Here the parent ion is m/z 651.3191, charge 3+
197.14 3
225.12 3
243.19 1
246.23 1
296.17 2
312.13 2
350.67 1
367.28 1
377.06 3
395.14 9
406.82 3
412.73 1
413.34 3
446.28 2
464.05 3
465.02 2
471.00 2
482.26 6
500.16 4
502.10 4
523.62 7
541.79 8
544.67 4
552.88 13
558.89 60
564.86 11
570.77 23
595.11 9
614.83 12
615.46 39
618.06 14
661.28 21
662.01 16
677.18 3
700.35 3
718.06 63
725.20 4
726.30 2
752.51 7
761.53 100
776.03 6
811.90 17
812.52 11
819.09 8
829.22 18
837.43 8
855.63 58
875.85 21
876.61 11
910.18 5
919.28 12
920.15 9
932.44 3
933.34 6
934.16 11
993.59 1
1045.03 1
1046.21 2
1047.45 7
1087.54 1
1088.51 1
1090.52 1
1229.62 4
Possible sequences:
#1 EISTSLSM(ox)FQSVNHEVK (0.99)
Modifications: oxidation on M8
Chemical formula: C83H134N22O30S
Calculated mass: 1950.9357 Da
Explained intensity: 49%
Cleavages seen: 9 of 16
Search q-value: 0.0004
Source protein: Methyl-accepting chemotaxis protein TlpB (tlpB, P39217)
Residues: 542-558
Protein's organism: Bacillus subtilis
Annotation:
761.53: y13 2+
718.06: y12 2+
855.63: y15 2+
570.77: b10 2+ or y15 3+
661.28: y11 2+
811.90: y14 2+
618.06: y10 2+
812.52: y7
541.79: y14 3+
752.51: y13-H2O 2+
544.67: y9 2+
500.16: b5-H2O
725.20: y6
700.35: b7-H2O
413.34: b4-H2O
225.12: b2-H2O
312.13: b3-H2O
1087.54: y9

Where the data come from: Origin (species): Bacillus subtilis subsp. subtilis str. 168. Sample details: strain: 168; material: cells; medium: LB; extract: anti-FLAG affinity pull-down, in-gel tryptic digest. The sample was digested using trypsin. Mass spectrometer used: Q Exactive Plus. Fragment tolerance: 0.5 m/z.